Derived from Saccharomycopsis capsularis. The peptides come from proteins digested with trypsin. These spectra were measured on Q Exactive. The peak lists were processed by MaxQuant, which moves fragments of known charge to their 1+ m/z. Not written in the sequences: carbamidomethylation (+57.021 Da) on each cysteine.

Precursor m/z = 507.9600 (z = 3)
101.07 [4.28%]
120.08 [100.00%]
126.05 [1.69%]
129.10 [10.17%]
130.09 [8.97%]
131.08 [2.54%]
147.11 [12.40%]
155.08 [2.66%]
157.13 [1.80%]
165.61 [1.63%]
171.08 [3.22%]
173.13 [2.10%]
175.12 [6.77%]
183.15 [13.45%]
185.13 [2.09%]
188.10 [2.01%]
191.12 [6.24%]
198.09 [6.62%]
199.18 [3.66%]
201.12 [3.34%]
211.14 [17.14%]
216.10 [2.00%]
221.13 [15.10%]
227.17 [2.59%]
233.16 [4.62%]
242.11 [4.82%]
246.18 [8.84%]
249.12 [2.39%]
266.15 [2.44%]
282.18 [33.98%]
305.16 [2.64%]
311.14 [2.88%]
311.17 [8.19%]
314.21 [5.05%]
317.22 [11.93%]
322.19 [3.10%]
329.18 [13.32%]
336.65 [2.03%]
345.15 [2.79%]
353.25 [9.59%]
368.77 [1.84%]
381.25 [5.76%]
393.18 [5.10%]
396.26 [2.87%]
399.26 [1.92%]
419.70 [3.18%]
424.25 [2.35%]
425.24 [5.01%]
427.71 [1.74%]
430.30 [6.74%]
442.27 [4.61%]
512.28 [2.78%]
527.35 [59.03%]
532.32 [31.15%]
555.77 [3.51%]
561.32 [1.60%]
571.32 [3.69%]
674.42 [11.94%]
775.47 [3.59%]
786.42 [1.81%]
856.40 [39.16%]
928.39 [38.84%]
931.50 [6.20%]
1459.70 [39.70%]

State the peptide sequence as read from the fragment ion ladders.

The 3+ precursor at m/z 507.9600 corresponds to a neutral mass of 1520.858 Da.

In the y series, reading runs from the C-terminus and begins at water plus a proton (19.018):
y1 147.11: +128.09 = K
y2 246.18: +99.07 = V
y3 317.22: +71.04 = A
y4 430.30: +113.08 = L/I
y5 527.35: +97.05 = P
y6 674.42: +147.07 = F
y7 775.47: +101.05 = T
How far from the last y ion to MH+? 746.40 = residues not identified by this step

In the b series, reading runs from the N-terminus and begins at a proton (1.007):
b2 216.10: +215.09 = perhaps N + T, or Q + S (order unknown)
b3 329.18: +113.08 = L/I
b4 442.27: +113.09 = L/I

From b 442.27, y 775.47 and the neutral mass: 305.13 = residues not identified by this step

Partial sequence: [215.09 Da]LL[305.13 Da]TFPLAVK. Leu and Ile weigh the same, so both are written L.

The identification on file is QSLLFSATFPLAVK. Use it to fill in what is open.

215.09 = QS (calculated 215.091)
305.13 = FSA (calculated 305.138)
Total: 1520.860 Da calculated, 1520.858 Da from the precursor.

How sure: 0.99
Peak assignments:
| m/z | ion |
|---|---|
| 101.07 | a1 |
| 120.08 | imm(F) |
| 129.10 | y1-H2O |
| 130.09 | y1-NH3 |
| 147.11 | y1 |
| 157.13 | int(LA-CO) |
| 173.13 | int(SL-CO) |
| 183.15 | int(PL-CO) |
| 185.13 | int(LA) |
| 188.10 | a2 |
| 198.09 | b2-H2O |
| 199.18 | int(LL-CO) |
| 201.12 | int(SL) |
| 211.14 | int(PL) |
| 216.10 | b2 |
| 221.13 | int(TF-CO) |
| 227.17 | int(LL) |
| 246.18 | y2 |
| 249.12 | int(TF) |
| 282.18 | int(PLA) |
| 311.17 | b3-H2O |
| 314.21 | int(SLL) |
| 317.22 | y3 |
| 329.18 | b3 |
| 381.25 | int(PLAV) |
| 424.25 | b4-H2O |
| 425.24 | b4-NH3 |
| 430.30 | y4 |
| 442.27 | b4 |
| 527.35 | y5 |
| 571.32 | b5-H2O |
| 674.42 | y6 |
| 775.47 | y7 |